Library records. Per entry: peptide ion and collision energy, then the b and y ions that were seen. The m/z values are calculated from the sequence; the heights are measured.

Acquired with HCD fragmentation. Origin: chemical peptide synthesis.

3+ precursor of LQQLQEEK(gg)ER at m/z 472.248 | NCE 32
175.119   36 y1
242.150   78 b2
273.653   3 y3^2
304.162   34 y2
338.175   2 y4^2
370.208   57 b3
402.696   2 y5^2
466.725   7 y6^2
483.293   22 b4
523.267   6 y7^2
546.299   67 y3
611.351   3 b5
651.326   2 y9^2
675.342   69 y4
740.394   3 b6
804.385   100 y5
932.443   49 y6
1045.527   20 y7

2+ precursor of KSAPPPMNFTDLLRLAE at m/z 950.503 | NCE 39
148.060   4 y1
216.134   2 b2
219.098   3 y2
287.171   5 b3
384.224   3 b4
481.277   1 b5
488.283   7 y4
536.268   1 b10^2
601.367   6 y5
710.369   9 y12^2
714.451   44 y6
758.895   100 y13^2
807.421   18 y14^2
829.478   9 y7
930.525   15 y8
1077.594   12 y9
1186.556   1 b11
1191.637   17 y10
1322.677   10 y11
1419.730   25 y12
1516.783   12 y13
1613.836   1 y14

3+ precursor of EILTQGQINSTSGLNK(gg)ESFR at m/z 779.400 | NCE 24
175.119   4 y1
243.134   37 b2
322.187   2 y2
356.218   13 b3
409.219   8 y3
447.725   2 y6^2
457.266   8 b4
504.267   2 y7^2
532.778   4 y8^2
538.262   9 y4
576.294   5 y9^2
585.324   3 b5
626.818   4 y10^2
642.346   3 b6
670.334   9 y11^2
727.355   24 y12^2
770.404   3 b7
780.400   7 y5
783.897   22 y13^2
847.926   12 y14^2
876.437   100 y15^2
894.443   13 y6
940.466   42 y16^2
990.990   77 y17^2
1007.527   4 y7
1047.532   48 y18^2
1064.548   10 y8
1151.580   13 y9
1252.628   6 y10
1339.660   7 y11
1453.703   8 y12
1566.787   3 y13

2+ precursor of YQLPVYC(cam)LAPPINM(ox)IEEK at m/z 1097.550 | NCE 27
147.113   1 y1
276.155   2 y2
292.129   37 b2
405.213   14 b3
518.282   2 y4
601.334   6 b5
665.317   2 y5
764.398   6 b6
779.360   6 y6
797.386   1 y13^2
924.428   5 b7
951.989   9 y16^2
989.497   5 y8
1037.512   6 b8
1086.550   100 y9
1108.550   16 b9
1157.587   20 y10
1270.671   7 y11
1430.702   9 y12
1529.782   2 b13
1593.765   7 y13
1789.902   9 b15

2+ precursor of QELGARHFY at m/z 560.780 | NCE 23
182.081   18 y1
258.108   52 b2
329.150   43 y2
371.193   20 b3
375.688   4 y6^2
396.709   13 b7^2
432.230   20 y7^2
466.208   11 y3
470.243   100 b8^2
496.751   10 y8^2
499.251   3 b5
622.310   11 y4
655.352   7 b6
693.347   8 y5
750.368   60 y6
792.411   40 b7
863.452   83 y7
992.495   8 y8

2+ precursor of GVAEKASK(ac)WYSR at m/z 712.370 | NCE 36
157.097   30 b2
175.119   30 y1
228.134   27 b3
262.151   7 y2
357.177   10 b4
534.285   10 y8^2
598.807   7 y9^2
611.294   9 y4
781.399   8 y5
868.431   65 y6
939.468   100 y7
1067.563   41 y8
1196.606   8 y9
1267.643   17 y10

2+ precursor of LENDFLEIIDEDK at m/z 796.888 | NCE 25
147.113   6 y1
243.134   62 b2
262.140   10 y2
357.177   9 b3
391.182   9 y3
472.204   22 b4
506.209   44 y4
619.293   44 y5
675.825   6 y11^2
732.377   49 y6
740.346   7 y12^2
861.420   83 y7
974.504   85 y8
1087.567   3 b9
1121.573   46 y9
1202.594   2 b10
1236.599   30 y10
1350.642   100 y11
1479.685   8 y12